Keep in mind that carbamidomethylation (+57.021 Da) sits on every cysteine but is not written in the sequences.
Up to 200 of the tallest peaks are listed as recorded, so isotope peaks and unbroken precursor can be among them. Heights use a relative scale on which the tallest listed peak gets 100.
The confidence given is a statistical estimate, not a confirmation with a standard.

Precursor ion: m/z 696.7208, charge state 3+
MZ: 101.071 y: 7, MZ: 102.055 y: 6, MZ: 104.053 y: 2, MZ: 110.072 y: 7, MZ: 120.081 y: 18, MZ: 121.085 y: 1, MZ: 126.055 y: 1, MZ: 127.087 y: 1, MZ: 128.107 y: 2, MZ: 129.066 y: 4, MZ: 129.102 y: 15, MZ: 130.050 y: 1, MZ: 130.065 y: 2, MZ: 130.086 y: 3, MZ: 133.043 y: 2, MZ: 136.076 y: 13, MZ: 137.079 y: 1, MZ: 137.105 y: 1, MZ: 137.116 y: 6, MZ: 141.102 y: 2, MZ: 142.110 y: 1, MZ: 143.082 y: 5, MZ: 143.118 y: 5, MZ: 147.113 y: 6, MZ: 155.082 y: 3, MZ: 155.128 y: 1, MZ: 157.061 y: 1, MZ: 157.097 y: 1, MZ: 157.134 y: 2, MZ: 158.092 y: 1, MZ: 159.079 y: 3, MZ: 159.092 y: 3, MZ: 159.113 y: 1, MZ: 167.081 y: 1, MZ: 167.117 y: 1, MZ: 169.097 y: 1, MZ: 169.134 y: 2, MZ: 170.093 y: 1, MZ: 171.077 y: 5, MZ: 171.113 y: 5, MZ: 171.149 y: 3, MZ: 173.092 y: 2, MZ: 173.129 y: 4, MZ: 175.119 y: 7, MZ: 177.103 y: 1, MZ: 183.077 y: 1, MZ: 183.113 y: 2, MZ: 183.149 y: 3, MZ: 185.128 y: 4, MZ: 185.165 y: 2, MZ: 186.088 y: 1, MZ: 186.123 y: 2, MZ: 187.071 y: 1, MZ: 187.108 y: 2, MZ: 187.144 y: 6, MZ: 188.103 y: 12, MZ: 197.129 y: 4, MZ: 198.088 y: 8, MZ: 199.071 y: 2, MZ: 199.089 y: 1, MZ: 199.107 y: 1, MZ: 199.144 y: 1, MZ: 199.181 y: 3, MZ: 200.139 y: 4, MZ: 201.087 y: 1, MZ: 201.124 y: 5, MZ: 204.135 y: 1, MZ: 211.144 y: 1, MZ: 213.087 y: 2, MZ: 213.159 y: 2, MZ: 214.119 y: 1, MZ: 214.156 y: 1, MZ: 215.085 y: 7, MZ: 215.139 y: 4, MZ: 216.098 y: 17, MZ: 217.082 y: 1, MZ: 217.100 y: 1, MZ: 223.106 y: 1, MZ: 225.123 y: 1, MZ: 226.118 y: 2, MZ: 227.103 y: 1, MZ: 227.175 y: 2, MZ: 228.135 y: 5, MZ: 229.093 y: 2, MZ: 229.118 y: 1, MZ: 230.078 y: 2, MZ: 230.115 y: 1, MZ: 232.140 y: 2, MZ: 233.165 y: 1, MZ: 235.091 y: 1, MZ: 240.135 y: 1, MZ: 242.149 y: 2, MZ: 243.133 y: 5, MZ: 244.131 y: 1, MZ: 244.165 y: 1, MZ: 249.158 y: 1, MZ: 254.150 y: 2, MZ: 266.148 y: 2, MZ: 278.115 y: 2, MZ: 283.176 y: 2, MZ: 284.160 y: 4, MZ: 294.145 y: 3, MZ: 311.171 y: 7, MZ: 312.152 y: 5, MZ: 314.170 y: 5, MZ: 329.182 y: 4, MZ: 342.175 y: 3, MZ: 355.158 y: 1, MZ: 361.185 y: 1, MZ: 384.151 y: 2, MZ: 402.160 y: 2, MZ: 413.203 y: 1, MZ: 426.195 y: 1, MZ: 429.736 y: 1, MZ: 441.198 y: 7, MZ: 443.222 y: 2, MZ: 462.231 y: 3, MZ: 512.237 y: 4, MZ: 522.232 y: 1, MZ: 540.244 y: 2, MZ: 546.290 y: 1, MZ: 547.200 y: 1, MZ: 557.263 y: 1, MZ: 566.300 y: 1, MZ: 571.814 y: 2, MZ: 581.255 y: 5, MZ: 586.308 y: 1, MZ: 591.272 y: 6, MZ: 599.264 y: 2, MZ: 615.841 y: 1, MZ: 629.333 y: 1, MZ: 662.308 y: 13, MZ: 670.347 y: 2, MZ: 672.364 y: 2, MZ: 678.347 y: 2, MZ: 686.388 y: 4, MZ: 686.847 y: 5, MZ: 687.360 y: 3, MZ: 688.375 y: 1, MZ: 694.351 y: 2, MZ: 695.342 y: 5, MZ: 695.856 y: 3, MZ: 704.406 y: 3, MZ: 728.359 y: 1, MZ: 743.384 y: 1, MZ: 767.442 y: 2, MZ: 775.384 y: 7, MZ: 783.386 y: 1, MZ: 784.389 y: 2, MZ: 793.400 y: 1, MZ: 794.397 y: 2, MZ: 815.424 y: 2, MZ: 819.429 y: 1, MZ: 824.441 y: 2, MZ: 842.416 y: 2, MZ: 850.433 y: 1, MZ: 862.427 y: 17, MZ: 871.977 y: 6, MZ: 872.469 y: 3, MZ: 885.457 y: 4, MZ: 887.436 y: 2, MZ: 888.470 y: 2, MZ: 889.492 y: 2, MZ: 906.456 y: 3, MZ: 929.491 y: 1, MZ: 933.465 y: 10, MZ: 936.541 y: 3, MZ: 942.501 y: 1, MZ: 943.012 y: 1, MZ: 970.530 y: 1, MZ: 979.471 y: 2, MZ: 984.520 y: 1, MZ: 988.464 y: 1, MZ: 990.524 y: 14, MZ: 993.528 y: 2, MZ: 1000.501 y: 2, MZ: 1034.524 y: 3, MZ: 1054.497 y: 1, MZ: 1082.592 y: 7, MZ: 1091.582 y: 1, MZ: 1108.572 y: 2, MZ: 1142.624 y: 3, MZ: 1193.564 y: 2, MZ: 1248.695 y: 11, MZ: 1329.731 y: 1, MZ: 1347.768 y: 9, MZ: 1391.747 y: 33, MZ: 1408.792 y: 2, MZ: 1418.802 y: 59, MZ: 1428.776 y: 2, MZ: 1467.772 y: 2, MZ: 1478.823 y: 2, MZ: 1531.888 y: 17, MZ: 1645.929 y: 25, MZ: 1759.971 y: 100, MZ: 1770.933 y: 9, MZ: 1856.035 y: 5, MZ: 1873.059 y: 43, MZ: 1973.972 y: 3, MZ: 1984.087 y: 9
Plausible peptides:
#1 NTINNIAVR[Label:13C(6)15N(4)]PGLEGYALPR[Label:13C(6)15N(4)] | 0.99
Mods: a heavy SILAC label on R9 and a heavy SILAC label on R19
Theoretical neutral mass: 2087.1391 Da
Error: +0.7 ppm
Share of listed intensity explained: 49%
Bond coverage: 11 of 18
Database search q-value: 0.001
From protein: DNA replication licensing factor MCM5 (MCM5, Q5ZKL0)
Protein positions: 177-195
Taxon: Gallus gallus
Marked peaks: 102.055 [E immonium]; 127.087 [internal PG-CO]; 136.076 [Y immonium]; 137.079 [Y immonium M+1]; 143.118 [internal AV-CO]; 155.082 [internal PG]; 167.117 [y1-H2O]; 171.113 [internal AV]; 183.149 [internal LP-CO]; 185.128 [y1]; 187.071 [internal EG]; 187.144 [internal TI-CO]; 188.103 [a2]; 197.129 [internal TI-H2O]; 198.088 [b2-H2O]; 199.071 [b2-NH3]; 199.089 [b2-H2O M+1]; 200.139 [internal IN-CO]; 211.144 [internal LP]; 215.139 [internal TI]; 216.098 [b2]; 217.100 [b2 M+1]; 225.123 [internal LE-H2O]; 228.135 [internal IN]; 229.093 [internal NN]; 243.133 [internal LE]; 311.171 [b3-H2O]; 312.152 [b3-NH3]; 329.182 [b3]; 342.175 [internal INN]; 426.195 [b4-NH3]; 443.222 [b4]; 540.244 [b5-NH3]; 557.263 [b5]; 571.814 [b11-H2O++]; 615.841 [y11-H2O++]; 670.347 [b6]; 686.388 [y6]; 815.424 [y7]; 871.977 [y16-NH3++]; 1082.592 [y10]; 1142.624 [b11-H2O]; 1248.695 [y11]; 1347.768 [y12]; 1418.802 [y13]; 1531.888 [y14]; 1645.929 [y15]; 1759.971 [y16]; 1856.035 [y17-NH3]; 1873.059 [y17]

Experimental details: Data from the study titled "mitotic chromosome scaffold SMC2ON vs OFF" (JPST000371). Source organism: Gallus gallus. Conditions of this sample: material: mitotic chromosome scaffold; silac mix: SMC2 on versus SMC2 off. Protease for the digest: trypsin. Source instrument: LTQ Orbitrap Velos.